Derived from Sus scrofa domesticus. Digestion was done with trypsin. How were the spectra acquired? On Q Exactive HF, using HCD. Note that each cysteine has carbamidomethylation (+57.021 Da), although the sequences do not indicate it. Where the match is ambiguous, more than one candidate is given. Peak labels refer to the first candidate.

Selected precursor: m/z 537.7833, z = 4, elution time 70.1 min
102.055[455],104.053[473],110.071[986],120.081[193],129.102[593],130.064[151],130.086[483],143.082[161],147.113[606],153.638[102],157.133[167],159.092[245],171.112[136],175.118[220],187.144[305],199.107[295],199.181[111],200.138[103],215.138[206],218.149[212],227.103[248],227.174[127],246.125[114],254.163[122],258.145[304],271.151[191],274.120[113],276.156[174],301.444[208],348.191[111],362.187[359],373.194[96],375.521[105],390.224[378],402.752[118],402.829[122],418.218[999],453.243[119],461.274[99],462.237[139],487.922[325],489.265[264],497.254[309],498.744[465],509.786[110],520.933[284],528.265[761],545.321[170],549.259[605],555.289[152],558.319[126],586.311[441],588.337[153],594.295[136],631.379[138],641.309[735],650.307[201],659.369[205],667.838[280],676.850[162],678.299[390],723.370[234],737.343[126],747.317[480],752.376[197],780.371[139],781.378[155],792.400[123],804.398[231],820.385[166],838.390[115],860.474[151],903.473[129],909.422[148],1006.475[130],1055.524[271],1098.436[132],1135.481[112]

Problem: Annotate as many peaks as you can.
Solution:
147.113 y1
218.149 y2
489.265 y5
588.337 y6
659.369 y7
258.145 b4²⁺
586.311 b5
723.370 b6
362.187 b6²⁺
498.744 b8²⁺
555.289 b9²⁺
676.850 b12²⁺
497.254 b13³⁺
520.933 b14³⁺
129.102 y1-H2O
130.086 y1-NH3
200.138 y2-H2O
667.838 b12-H2O²⁺
558.319 a5
104.053 immonium M
110.071 immonium H

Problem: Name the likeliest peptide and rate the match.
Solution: RINMAHLCIVGSHAVN(+0.98)GVAK
Posterior probability: 0.95
Lower-ranked matches: nothing close

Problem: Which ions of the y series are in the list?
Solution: y1, y2, y5, y6 and y7.

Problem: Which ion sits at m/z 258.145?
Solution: The signal at m/z 258.145 corresponds to b4²⁺, namely the first 4 residues (RINM), charge 2+.

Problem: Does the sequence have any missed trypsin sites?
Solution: 1, namely after R1.

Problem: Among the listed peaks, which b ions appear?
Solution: b4, b5, b6, b8, b9, b12, b13 and b14.